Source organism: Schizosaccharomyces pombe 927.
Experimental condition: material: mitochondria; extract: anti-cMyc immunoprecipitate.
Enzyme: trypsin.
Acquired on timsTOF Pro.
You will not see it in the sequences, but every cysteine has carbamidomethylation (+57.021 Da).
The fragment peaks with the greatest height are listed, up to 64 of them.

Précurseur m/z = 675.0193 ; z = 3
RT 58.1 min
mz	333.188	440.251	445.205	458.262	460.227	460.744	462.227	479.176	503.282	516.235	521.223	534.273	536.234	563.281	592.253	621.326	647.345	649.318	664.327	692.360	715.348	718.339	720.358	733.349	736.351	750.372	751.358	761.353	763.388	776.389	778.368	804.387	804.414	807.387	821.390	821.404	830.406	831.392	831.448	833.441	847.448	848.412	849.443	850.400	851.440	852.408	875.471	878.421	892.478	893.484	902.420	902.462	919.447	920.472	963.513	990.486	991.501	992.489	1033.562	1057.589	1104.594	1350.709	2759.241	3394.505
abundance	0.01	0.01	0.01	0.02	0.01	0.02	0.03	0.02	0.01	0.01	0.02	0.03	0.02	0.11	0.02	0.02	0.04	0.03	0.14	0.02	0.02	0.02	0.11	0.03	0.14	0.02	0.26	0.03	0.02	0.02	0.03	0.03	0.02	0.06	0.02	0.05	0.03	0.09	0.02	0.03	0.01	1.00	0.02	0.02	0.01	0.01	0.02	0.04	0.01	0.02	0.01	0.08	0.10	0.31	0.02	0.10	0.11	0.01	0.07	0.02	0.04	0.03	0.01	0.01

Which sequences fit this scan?
VTKEYDLAIAAPSTTESAR (confidence 99%)

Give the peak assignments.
[(333.188, "y3+"), (440.251, "b4-H2O+"), (445.205, "y4-NH3+"), (458.262, "b4+"), (460.227, "y9++"), (460.744, "b8++"), (462.227, "y4+"), (521.223, "internal EYDL"), (536.234, "internal KEYD"), (563.281, "y5+"), (621.326, "b5+"), (664.327, "y6+"), (718.339, "b6-H2O+"), (733.349, "y7-H2O+"), (736.351, "b6+"), (751.358, "y7+"), (830.406, "y8-H2O+"), (831.392, "y8-NH3+"), (848.412, "y8+"), (849.443, "b7+"), (892.478, "a8+"), (902.420, "y9-NH3+"), (902.462, "b8-H2O+"), (919.447, "y9+"), (920.472, "b8+"), (990.486, "y10+"), (1033.562, "b9+"), (1104.594, "b10+")]

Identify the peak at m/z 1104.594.
m/z 1104.594 is due to b10+, that is, the first 10 residues (VTKEYDLAIA), charge 1+.

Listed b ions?
b4, b5, b6, b7, b8, b9 and b10.